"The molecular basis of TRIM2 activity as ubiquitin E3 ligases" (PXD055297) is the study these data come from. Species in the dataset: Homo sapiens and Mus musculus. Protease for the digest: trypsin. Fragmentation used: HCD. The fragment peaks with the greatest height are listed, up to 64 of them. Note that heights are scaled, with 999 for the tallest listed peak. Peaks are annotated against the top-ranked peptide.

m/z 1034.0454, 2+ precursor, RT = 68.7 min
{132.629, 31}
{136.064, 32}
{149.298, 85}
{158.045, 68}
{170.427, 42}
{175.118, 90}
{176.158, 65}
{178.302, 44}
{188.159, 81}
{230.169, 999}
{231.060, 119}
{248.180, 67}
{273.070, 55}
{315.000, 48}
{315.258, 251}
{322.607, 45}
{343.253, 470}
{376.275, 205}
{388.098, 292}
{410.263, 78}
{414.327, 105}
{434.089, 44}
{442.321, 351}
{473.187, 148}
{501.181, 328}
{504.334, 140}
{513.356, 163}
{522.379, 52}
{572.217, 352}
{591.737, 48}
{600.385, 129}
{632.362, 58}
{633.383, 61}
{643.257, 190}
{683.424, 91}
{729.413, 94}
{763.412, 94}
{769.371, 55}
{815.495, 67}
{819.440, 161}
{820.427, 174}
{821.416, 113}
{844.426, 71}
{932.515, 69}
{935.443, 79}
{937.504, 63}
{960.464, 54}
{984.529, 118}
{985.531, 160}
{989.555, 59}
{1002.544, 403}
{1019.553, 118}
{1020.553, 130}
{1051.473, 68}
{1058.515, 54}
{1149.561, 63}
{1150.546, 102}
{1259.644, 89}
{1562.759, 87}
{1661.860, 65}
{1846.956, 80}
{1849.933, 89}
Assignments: [(376.275, "y1 +K(+229.16)"), (504.334, "y2 +Q"), (633.383, "y3 +E"), (819.440, "y5 +GE"), (932.515, "y6 +L"), (1019.553, "y7 +S"), (343.253, "b1 +(+229.16)-I"), (442.321, "b2 +V"), (513.356, "b3 +A"), (600.385, "b4 +S"), (1002.544, "y7-NH3"), (683.424, "b5-CH4SO"), (729.413, "b5-H2O"), (984.529, "b7-CH4SO"), (315.258, "a1"), (414.327, "a2"), (230.169, "intact tag"), (1020.553, "y7 M+1")]
Top hit: (+229.16)-IVASM(+15.99)WDSLGEEQK(+229.16)
Match confidence: confident
Formula: C85[13C]8H149N19[15N]2O29S | Monoisotopic mass: 2066.0760 Da | Matched intensity: 49%